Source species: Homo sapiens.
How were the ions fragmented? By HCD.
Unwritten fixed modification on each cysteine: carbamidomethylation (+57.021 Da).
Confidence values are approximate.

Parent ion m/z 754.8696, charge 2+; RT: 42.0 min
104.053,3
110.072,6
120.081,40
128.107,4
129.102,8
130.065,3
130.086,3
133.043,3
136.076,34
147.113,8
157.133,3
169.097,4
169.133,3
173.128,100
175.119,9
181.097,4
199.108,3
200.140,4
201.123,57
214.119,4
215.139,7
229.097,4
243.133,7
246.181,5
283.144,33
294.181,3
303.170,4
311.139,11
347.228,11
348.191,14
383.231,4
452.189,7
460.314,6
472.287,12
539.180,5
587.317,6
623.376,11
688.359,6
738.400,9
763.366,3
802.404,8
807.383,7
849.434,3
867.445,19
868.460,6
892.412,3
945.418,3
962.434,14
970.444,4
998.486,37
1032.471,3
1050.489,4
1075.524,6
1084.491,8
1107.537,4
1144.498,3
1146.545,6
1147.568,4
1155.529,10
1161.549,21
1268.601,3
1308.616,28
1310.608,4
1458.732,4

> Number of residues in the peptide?
Number of residues: 12.

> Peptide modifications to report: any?
None to report.

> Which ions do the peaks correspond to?
104.053	imm. M
120.081	imm. F
129.102	y1-H2O
130.086	y1-NH3
136.076	imm. Y
147.113	y1
173.128	a2
201.123	b2
215.139	int LT
246.181	y2
283.144	int FY-CO
311.139	int FY
347.228	y3
348.191	b3
460.314	y4
539.180	int YMED
623.376	y5
738.400	y6
849.434	y7-H2O
867.445	y7
998.486	y8
1144.498	b9-H2O
1161.549	y9
1308.616	y10

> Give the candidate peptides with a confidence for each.
1. TVFYMEDYLTVK (0.99)

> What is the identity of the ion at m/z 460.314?
m/z: 460.314 | Ion: y4 | Description: the last 4 residues (LTVK), charge 1+

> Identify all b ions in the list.
b2 and b3.